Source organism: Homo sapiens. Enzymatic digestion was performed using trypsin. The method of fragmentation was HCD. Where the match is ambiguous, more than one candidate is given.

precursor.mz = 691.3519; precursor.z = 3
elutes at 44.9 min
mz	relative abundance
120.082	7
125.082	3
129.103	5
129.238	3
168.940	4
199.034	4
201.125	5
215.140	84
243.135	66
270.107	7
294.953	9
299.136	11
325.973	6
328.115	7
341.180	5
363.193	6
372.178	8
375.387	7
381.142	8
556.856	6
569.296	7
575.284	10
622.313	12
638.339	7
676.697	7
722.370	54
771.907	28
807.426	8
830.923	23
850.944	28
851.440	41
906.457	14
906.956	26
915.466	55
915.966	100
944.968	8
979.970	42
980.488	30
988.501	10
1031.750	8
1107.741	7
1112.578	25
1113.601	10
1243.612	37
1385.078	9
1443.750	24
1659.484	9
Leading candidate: LEESAVTVMFDKVQFSNK
Match probability: 0.99
Mods: none
Calculated mass: 2071.0296 Da
Mass error: +2.1 ppm
Intensity explained: 74%
Bond coverage: 9 of 17
From protein: Methionine adenosyltransferase 2 subunit beta (MAT2B, Q9NZL9)
Position in protein: 192-209
Organism: Homo sapiens
Order taken from the database: T7-V8, F10-S16, N17-K18
Peak identities: 915.966 = y16(2+) 13C | 215.140 = a2 | 243.135 = b2 | 915.466 = y16(2+) | 722.370 = y12(2+) | 979.970 = y17(2+) | 851.440 = y15(2+) 13C | 1243.612 = y10 | 850.944 = y15(2+) | 771.907 = y13(2+) | 906.956 = y16-NH3(2+) | 1112.578 = y9 | 1443.750 = y12 | 906.457 = b16(2+) | 622.313 = y10(2+) | 372.178 = b3 | 807.426 = y14(2+) | 120.082 = F immonium | 201.125 = internal-VT | 129.103 = y1-H2O